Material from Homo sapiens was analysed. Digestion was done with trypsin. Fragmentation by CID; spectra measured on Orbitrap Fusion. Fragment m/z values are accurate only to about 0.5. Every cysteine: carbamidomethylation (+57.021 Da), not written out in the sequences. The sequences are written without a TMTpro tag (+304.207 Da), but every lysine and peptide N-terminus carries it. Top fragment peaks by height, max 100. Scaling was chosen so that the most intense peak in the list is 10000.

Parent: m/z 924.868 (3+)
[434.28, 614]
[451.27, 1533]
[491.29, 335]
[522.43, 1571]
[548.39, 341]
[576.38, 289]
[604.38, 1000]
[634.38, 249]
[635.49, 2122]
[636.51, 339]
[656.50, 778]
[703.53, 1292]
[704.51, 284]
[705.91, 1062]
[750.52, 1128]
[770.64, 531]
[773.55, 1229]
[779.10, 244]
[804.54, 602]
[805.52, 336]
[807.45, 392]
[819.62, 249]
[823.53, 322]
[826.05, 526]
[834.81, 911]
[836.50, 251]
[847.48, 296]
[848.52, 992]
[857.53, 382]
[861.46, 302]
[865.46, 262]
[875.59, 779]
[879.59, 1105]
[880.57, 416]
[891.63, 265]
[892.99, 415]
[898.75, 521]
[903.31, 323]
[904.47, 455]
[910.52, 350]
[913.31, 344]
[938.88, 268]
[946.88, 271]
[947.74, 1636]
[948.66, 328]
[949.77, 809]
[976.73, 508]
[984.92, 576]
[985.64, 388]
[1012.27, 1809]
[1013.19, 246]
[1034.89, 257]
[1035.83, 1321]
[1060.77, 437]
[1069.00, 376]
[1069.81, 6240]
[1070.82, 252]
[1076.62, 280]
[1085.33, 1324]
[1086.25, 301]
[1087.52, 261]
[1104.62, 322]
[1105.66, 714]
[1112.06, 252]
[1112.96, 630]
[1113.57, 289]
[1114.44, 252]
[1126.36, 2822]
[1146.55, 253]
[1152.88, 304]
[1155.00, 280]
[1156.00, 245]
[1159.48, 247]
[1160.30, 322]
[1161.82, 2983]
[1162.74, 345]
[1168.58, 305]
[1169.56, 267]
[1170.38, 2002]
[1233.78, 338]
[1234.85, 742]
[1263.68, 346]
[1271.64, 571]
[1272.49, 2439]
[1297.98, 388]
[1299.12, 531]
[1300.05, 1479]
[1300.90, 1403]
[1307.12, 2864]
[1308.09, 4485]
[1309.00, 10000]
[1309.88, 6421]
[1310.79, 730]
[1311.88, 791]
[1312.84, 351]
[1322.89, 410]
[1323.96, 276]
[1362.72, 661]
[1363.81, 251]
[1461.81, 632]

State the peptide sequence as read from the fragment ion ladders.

Precursor at m/z 924.868 and 3+, hence neutral mass 2771.582 Da.

y series from the C-terminal end, starting value H2O + H+ (19.018):
y1 451.27: +432.25 = K(+304.21)
y2 522.43: +71.16 = A
y3 635.49: +113.06 = L/I
y4 750.52: +115.03 = D
y5 879.59: +129.07 = E
y6 1311.88: +432.29 = K(+304.21)
Last y ion to MH+: 1460.71 = a gap (residues unknown)

Here is the b series, read from the N-terminus and starting from a proton (1.007):
b1 434.28: +433.27 = E with the terminal +304.21
b2 491.29: +57.01 = G
b3 604.38: +113.09 = L/I
b4 703.53: +99.15 = V
b5 804.54: +101.01 = T
b6 875.59: +71.05 = A
b8 1105.66: +230.07 = maybe D + D, or E + T, or M + V; order not shown
b9 1233.78: +128.12 = Q
b10 1362.72: +128.94 = E
b11 1461.81: +99.09 = V

Sequence with mass gaps: EGLVTA[230.07 Da]QEVKEDLAK. Leu and Ile weigh the same, so both are written L.

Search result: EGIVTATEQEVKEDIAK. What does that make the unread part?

The gap of 230.07 is TE, calculated 230.090.
Whole peptide: calculated 2771.574 Da, measured 2771.582.

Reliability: 0.99
Annotation:
451.27  y1
522.43  y2
635.49  y3
750.52  y4
879.59  y5
1311.88  y6
705.91  y7^2+
770.64  y8^2+
834.81  y9^2+
949.77  y11^2+
1035.83  y13^2+
1085.33  y14^2+
1170.38  y16^2+
434.28  b1
491.29  b2
604.38  b3
703.53  b4
804.54  b5
875.59  b6
1105.66  b8
1233.78  b9
1362.72  b10
1461.81  b11
947.74  b12^2+
1012.27  b13^2+
1069.81  b14^2+
1126.36  b15^2+
1161.82  b16^2+
857.53  b6-18
576.38  a3
636.51  y3 isotope
704.51  b4 isotope
805.52  b5 isotope
880.57  y5 isotope
1312.84  y6 isotope
1363.81  b10 isotope